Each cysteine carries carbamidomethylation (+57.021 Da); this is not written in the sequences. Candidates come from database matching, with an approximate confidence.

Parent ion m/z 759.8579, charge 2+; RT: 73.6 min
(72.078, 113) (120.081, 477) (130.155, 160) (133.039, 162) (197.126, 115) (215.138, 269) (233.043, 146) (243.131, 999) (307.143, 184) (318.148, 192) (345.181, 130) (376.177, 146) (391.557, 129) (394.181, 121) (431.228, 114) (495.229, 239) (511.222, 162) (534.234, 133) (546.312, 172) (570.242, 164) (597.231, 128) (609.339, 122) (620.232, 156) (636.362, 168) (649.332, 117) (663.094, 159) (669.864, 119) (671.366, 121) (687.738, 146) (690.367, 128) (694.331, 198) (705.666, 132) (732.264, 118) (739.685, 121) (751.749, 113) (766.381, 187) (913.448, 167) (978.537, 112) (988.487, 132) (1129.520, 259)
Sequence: ELFSEFGTITSCK
Confidence: 0.99
Modifications: only the fixed ones | Formula: C67H103N15O23S | Monoisotopic mass: 1517.7072 Da | Bond coverage: 7 of 12 | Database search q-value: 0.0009
Annotation: 120.08 = imm F; 215.14 = a2+; 243.13 = b2+; 307.14 = y2+; 394.18 = y3+; 495.23 = y4+; 511.22 = internal FSEF; 766.38 = y7+; 913.45 = y8+; 1129.52 = y10+

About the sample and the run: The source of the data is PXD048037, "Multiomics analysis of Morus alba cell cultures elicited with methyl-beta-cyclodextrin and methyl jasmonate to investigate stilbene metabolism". Sample: Morus alba. Conditions of this sample: material: suspension culture cells; extract: total protein, phenol extraction, tryptic digest. Enzyme used for proteolysis: trypsin. Mass spectrometer 6550 iFunnel Q-TOF LC/MS, fragmentation CID.